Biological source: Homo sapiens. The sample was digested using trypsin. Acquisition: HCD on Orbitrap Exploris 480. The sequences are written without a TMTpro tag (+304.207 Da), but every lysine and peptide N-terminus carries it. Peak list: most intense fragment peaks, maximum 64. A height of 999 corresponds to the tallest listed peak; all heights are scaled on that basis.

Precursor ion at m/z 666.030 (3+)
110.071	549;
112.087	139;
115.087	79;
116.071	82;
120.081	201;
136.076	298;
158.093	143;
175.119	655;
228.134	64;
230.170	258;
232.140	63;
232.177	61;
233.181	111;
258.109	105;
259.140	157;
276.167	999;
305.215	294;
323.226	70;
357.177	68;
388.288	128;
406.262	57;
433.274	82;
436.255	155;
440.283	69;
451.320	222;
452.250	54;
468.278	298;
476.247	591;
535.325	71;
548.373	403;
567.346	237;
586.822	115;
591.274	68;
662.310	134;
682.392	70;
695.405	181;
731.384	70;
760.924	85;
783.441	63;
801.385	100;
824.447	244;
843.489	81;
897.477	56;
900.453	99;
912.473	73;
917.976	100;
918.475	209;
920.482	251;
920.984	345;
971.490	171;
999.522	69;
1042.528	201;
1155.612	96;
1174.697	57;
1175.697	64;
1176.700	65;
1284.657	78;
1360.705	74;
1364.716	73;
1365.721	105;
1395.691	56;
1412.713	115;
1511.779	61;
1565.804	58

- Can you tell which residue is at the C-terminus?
  R (arginine).

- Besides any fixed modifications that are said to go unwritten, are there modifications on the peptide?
  None.

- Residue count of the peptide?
  Length: 15 residues.

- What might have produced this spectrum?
  YVQELAAVRADAETR
Match probability: 99%

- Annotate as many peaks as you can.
  276.167 → y2
175.119 → y1
476.247 → y4
468.278 → b1
136.076 → imm Y
305.215 → tag ion
824.447 → b4
567.346 → b2
1042.528 → y10-NH3
695.405 → b3
971.490 → y9-NH3
259.140 → y2-NH3
158.093 → y1-NH3
112.087 → imm R-NH3
662.310 → y6
586.822 → y11++
1412.713 → y13-NH3
258.109 → internal QE
801.385 → y7-NH3
900.453 → y8-NH3
1155.612 → y11-NH3
760.924 → b11++
1284.657 → y12-NH3
440.283 → a1
357.177 → internal VQE
591.274 → y5
228.134 → internal VQ
1511.779 → y14-NH3

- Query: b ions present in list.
  b1, b2, b3, b4 and b11.

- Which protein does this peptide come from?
  Nuclear mitotic apparatus protein 1 (NUMA1, Q14980), residues 1476 to 1490.